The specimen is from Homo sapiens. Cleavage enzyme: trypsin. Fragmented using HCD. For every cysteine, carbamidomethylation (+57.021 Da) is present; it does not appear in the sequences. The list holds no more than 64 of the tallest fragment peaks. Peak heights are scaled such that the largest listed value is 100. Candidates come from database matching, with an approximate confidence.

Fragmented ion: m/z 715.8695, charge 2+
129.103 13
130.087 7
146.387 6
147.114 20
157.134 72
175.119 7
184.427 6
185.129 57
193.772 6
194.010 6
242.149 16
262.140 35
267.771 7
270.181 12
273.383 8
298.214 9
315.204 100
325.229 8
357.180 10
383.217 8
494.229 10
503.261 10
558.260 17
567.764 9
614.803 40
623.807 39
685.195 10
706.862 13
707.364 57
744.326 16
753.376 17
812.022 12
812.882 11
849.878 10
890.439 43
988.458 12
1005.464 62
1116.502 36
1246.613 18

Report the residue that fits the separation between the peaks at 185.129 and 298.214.
It works out to 113.085, which fits leucine or isoleucine (L/I) (residue mass 113.084).

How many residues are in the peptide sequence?
Residue count: 12.

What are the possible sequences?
{"AILQN(+0.98)HTDFKDK": "firm"}

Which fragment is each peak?
147.114 [y1], 262.140 [y2], 753.376 [y6], 890.439 [y7], 1005.464 [y8], 1246.613 [y10], 623.807 [y10 2+], 185.129 [b2], 298.214 [b3], 129.103 [y1-H2O], 130.087 [y1-NH3], 494.229 [y8-H2O 2+], 1116.502 [y9-NH3], 558.260 [y9-H2O 2+], 614.803 [y10-H2O 2+], 157.134 [a2], 706.862 [precursor-H2O 2+], 707.364 [precursor-NH3 2+], 242.149 [LQ internal], 357.180 [LQN(+0.98) internal]

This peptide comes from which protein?
Histone-arginine methyltransferase CARM1 (CARM1, Q86X55), residues 175 to 186.

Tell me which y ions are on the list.
y1, y2, y6, y7, y8 and y10.